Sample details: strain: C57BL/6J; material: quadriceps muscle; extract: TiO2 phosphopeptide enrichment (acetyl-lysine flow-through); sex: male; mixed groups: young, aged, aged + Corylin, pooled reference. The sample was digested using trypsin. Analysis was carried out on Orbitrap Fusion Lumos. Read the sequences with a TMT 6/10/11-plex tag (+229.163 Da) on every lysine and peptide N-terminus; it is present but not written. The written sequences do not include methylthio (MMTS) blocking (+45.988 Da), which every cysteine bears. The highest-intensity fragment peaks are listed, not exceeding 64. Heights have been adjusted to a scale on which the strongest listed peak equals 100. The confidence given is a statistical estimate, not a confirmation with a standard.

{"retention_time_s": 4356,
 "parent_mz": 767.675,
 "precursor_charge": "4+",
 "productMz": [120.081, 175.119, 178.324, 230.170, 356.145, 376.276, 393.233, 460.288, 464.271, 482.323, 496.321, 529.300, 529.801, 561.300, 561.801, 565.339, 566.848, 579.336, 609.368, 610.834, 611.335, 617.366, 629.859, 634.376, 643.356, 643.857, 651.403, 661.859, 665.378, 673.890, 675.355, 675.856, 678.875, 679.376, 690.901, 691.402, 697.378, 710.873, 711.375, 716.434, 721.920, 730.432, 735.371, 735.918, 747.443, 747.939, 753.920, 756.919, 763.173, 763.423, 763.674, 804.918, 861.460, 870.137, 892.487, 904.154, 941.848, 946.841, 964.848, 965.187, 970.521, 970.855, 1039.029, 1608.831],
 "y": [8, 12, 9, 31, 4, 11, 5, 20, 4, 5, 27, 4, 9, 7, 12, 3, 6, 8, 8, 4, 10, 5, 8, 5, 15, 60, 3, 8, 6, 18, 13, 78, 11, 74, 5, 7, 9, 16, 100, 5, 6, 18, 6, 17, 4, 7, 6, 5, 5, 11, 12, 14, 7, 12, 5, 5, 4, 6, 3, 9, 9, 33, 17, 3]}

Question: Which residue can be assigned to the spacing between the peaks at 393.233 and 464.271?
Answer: The step is 71.038; alanine (A) has residue mass 71.037 and matches it.

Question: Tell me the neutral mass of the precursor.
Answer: 3066.671 Da [(m/z − 1.00728) × 4].

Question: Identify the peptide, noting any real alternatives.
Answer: YAGLKPEELPTCESLKDTIAR (99%)

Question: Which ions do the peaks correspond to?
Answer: y1 +R at 175.119, y4 +TIA at 460.288, y8^2+ at 566.848, y12 at 1608.831, y12^2+ at 804.918, y13^2+ +L at 861.460, y16^2+ +PEE at 1039.029, y20^3+ at 892.487, b1 +Y at 393.233, b2 +A at 464.271, b4 +GL at 634.376, b5^2+ +K at 496.321, b7^2+ +PE at 609.368, b8^2+ +E at 673.890, b9^2+ +L at 730.432, b17^3+ at 870.137, b20^3+ +TIA at 965.187, b8-NH3^2+ at 665.378, b9-NH3^2+ at 721.920, precursor-H2O^4+ at 763.173, precursor-NH3^4+ at 763.423, internal-PEE at 356.145, whole tag at 230.170, precursor-NH3^4+ isotope at 763.674

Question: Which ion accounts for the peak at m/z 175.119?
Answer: The peak at m/z 175.119 comes from y1, that is, the last residue (R), charge 1+.